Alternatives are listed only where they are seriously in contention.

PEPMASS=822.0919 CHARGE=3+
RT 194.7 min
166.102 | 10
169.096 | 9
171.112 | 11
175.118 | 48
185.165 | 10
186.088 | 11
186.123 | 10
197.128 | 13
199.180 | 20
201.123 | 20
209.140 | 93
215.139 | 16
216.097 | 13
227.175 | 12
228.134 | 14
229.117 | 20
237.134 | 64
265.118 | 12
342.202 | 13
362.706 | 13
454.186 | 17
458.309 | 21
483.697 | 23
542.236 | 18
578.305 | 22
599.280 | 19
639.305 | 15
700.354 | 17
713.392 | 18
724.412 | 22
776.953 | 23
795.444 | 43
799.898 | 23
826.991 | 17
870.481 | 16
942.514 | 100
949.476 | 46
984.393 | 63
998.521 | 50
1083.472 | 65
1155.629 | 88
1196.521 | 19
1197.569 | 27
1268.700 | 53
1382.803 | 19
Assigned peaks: 175.118 (y1) | 458.309 (y4) | 724.412 (y6) | 362.706 (y6++) | 795.444 (y7) | 942.514 (y8) | 1155.629 (y10) | 1268.700 (y11) | 237.134 (b2) | 984.393 (b9) | 1083.472 (b10) | 542.236 (b10++) | 998.521 (y18-NH3++) | 483.697 (b9-H2O++) | 209.140 (a2) | 171.112 (AV internal) | 199.180 (LL-CO internal) | 201.123 (EV-CO internal) | 216.097 (NT internal) | 227.175 (LL internal) | 228.134 (LN internal) | 229.117 (EV internal) | 342.202 (EVL internal)
Sequences that fit:
1. HVNTNSDSEVLLNVFAHELAVR, probability 90%
Chemical formula: C107H170N32O35; Theoretical neutral mass: 2463.2506 Da; Explained intensity: 69%; Bond coverage: 10 of 21; From protein: Amidophosphoribosyltransferase (purF, Q51342); Residues: 121-142; Protein's organism: Pseudomonas aeruginosa

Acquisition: The sample derives from Pseudomonas aeruginosa PAO1. Protease used: trypsin. Recorded on Q Exactive.